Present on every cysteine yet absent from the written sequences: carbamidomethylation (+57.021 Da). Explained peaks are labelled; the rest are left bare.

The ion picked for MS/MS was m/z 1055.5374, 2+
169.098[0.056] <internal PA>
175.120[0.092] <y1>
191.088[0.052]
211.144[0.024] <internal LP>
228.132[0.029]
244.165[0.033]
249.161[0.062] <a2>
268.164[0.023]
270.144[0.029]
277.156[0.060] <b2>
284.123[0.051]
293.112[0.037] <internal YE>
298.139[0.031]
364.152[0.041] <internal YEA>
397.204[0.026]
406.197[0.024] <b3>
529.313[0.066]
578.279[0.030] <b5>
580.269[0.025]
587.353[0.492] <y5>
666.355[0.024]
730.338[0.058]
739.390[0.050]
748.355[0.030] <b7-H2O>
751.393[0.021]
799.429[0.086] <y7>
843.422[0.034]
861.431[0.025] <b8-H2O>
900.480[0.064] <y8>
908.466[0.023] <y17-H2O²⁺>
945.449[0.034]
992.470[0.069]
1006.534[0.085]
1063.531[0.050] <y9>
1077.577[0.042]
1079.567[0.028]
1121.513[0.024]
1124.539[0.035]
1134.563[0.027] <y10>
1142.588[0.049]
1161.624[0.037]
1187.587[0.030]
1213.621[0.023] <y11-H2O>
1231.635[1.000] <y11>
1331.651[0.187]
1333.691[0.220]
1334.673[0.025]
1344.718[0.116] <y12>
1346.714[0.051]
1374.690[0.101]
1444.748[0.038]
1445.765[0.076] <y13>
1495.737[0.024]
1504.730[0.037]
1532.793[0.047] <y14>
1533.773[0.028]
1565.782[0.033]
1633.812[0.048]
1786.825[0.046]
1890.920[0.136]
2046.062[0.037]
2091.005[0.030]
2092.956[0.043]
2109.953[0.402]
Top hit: LYEATSTLPAYTPDPTTIR [near certain]
Mods: none | Formula: C95H148N22O32 | Calculated mass: 2109.0630 Da | Error: -1.3 ppm | Bond coverage: 12 of 18 | Species: Streptomyces rimosus | Order taken from the database: L1-Y2, A4-T5, P13-D14, P15-I18

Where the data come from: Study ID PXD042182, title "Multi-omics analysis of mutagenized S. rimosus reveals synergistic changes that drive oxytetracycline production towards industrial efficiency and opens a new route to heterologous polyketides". Sample: Streptomyces rimosus subsp. rimosus. Sample conditions: material: cells. Proteins were cut into peptides with trypsin. Instrument used: Q Exactive HF. The peak lists were processed by MaxQuant, which moves fragments of known charge to their 1+ m/z.